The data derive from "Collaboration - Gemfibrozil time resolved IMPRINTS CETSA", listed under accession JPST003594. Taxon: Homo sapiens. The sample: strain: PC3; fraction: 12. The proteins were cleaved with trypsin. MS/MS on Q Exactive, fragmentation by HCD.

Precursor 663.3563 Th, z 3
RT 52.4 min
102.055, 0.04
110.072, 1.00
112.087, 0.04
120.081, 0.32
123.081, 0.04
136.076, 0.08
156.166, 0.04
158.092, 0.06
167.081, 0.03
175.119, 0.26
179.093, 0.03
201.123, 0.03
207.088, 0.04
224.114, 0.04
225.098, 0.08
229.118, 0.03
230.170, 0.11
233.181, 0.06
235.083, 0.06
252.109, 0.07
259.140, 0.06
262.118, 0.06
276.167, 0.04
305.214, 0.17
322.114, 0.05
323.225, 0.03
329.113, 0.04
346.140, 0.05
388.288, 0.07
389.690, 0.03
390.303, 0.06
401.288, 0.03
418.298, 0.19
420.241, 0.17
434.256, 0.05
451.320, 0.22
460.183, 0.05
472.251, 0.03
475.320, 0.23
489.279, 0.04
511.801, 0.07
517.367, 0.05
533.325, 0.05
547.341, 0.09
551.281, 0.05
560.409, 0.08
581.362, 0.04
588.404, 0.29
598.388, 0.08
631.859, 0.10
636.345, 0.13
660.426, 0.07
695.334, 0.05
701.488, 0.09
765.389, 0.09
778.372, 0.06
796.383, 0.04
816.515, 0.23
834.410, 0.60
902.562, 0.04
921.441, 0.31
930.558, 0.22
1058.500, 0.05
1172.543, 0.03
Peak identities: [(110.072, "immonium H"), (834.410, "y7"), (120.081, "immonium F"), (921.441, "y8"), (588.404, "b3"), (175.119, "y1"), (816.515, "b5"), (475.320, "b2"), (930.558, "b6"), (418.298, "b1"), (305.214, "cleaved tag"), (636.345, "y5"), (765.389, "y6"), (701.488, "b4"), (560.409, "a3"), (225.098, "int HS"), (252.109, "int NH"), (259.140, "y2-NH3"), (390.303, "a1"), (262.118, "int FN"), (158.092, "y1-NH3"), (460.183, "int S(-h2o)EFN"), (346.140, "int S(-h2o)EF"), (1058.500, "y9"), (276.167, "y2"), (902.562, "a6"), (112.087, "immonium R-NH3"), (102.055, "immonium E"), (489.279, "y4"), (207.088, "int HS-H2O"), (224.114, "int NH-CO"), (472.251, "y4-NH3"), (201.123, "int VT"), (229.118, "int LD"), (1172.543, "y10")]
Proposed peptide: (tmtpro)-LGLLDNHSS(-h2o)EFNVTR 0.85; or other 0.15
Mods: a TMTpro tag on the N-terminus and dehydration on S9 | Elemental formula: C81[13C]7H139N23[15N]2O27 | Bonds covered: 13 of 14 | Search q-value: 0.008 | Protein: Lon protease homolog, mitochondrial (LONP1, P36776) | Residues: 445-459 | Taxon: Homo sapiens | Precursor neutral mass: 1987.047 Da | Order not fixed by the main ion series: N12-V13